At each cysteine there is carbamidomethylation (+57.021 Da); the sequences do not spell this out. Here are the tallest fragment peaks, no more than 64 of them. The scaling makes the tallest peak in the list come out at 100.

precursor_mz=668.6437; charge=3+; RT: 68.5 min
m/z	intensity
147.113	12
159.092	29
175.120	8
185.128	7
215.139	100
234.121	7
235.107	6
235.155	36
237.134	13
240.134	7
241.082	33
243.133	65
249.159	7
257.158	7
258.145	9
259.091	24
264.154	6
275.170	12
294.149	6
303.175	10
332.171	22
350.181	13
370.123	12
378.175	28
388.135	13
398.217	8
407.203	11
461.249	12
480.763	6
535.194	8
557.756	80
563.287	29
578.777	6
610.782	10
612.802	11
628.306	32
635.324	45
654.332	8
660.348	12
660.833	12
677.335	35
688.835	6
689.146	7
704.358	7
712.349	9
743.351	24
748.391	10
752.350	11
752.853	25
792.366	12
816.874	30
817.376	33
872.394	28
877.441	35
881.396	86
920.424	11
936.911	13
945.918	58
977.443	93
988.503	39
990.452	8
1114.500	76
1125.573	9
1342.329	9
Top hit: IEEEEFIHGQDTCLQR
Probability correct: 0.99
Not ruled out: n/a
Chemical formula: C84H130N24O31S
Precursor mass error: +1.9 ppm
Explained intensity: 59%
Protein match: Zinc finger protein 165 (ZNF165, P49910)
Location: 24-39
Measured neutral mass: 2002.909 Da
Residues the ladder does not order: E5-I7, T12-L14
Ion assignments:
215.139,a2
977.443,y8
881.396,y14^2+
557.756,y9^2+
1114.500,y9
243.133,b2
945.918,y15^2+
677.335,y5
817.376,y13^2+ 13C
241.082,internal EE-18
816.874,y13^2+
872.394,b7-18
743.351,y12-18^2+
259.091,internal EE
388.135,internal EEE
936.911,y15-18^2+
792.366,y6
370.123,internal EEE-18
752.350,y12^2+
920.424,y7
303.175,y2
175.120,y1
398.217,internal FIH

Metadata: Taxonomy: Homo sapiens. The sample: strain: LoVo. Protease used: trypsin. Fragment ions were generated by HCD.